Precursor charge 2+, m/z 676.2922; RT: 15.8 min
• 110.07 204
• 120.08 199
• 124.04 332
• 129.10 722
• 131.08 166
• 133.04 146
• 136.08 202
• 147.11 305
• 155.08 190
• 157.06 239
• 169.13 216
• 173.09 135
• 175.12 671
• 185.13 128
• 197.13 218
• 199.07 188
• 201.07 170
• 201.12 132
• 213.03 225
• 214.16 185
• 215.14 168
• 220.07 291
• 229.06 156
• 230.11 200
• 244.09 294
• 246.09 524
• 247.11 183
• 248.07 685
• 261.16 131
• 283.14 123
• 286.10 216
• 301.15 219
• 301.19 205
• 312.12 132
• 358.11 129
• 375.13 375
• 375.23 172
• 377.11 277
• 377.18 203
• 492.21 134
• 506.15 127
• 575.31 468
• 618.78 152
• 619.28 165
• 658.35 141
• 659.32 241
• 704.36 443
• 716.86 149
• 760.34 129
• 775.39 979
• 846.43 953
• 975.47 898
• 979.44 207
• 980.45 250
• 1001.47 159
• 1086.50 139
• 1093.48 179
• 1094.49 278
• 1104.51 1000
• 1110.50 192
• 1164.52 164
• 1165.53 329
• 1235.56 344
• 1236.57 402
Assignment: SC[+57.0215]EEAAEAETVR [near certain]
Modified residues: carbamidomethylation on C2
Elemental formula: C52H86N16O24S
Error: -1.7 ppm
Intensity explained: 40%
Backbone bonds with an ion: 8 of 11
Precursor neutral mass: 1350.570 Da
What each peak is: 133.04 (imm. C(cam)), 175.12 (y1), 220.07 (a2), 248.07 (b2), 375.23 (y3), 377.11 (b3), 506.15 (b4), 575.31 (y5), 704.36 (y6), 775.39 (y7), 846.43 (y8), 975.47 (y9), 1086.50 (y10-H2O), 1104.51 (y10)

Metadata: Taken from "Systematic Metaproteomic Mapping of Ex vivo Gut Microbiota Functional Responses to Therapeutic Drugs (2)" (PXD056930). Recorded for this sample: organism: human gut metagenome; material: feces (ex vivo cultured gut microbiota). For digestion, trypsin was used. Instrument used: Orbitrap Exploris 480. Fragmentation used: HCD.